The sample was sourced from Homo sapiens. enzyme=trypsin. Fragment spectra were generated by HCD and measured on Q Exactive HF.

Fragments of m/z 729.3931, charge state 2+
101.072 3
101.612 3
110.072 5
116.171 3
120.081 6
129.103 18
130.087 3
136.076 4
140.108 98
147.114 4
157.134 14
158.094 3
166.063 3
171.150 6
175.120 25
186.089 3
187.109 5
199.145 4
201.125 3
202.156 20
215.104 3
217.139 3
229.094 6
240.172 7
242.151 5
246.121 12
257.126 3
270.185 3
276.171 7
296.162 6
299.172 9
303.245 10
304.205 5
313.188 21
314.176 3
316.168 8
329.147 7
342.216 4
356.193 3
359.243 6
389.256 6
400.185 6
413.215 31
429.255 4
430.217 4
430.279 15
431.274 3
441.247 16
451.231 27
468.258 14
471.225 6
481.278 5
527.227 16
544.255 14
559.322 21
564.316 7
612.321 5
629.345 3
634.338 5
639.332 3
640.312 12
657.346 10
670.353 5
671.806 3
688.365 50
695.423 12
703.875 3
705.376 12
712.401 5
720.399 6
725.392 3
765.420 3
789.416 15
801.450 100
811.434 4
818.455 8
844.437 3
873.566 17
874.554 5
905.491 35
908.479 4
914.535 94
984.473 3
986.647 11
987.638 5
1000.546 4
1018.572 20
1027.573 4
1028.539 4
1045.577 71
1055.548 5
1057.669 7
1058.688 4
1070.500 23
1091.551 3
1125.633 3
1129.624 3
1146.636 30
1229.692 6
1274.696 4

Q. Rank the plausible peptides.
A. GGNK(+56.03)MIIEEAK(+56.03)R
Match probability: 0.90
Other candidates: n/a

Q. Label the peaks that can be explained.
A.
m/z 175.120: y1
m/z 359.243: y2
m/z 430.279: y3
m/z 559.322: y4
m/z 688.365: y5
m/z 801.450: y6
m/z 914.535: y7
m/z 1045.577: y8
m/z 1229.692: y9
m/z 229.094: b3
m/z 413.215: b4
m/z 544.255: b5
m/z 657.346: b6
m/z 158.094: y1-NH3
m/z 342.216: y2-NH3
m/z 670.353: y5-H2O
m/z 1027.573: y8-H2O
m/z 1028.539: y8-NH3
m/z 527.227: b5-NH3
m/z 639.332: b6-H2O
m/z 640.312: b6-NH3
m/z 629.345: a6
m/z 299.172: internal-NK(+56.03)
m/z 316.168: internal-K(+56.03)M
m/z 356.193: internal-GNK(+56.03)
m/z 429.255: internal-K(+56.03)MI
m/z 430.217: internal-NK(+56.03)M

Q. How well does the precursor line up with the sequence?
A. Compared with the calculated m/z (729.3927), the error amounts to +0.6 ppm.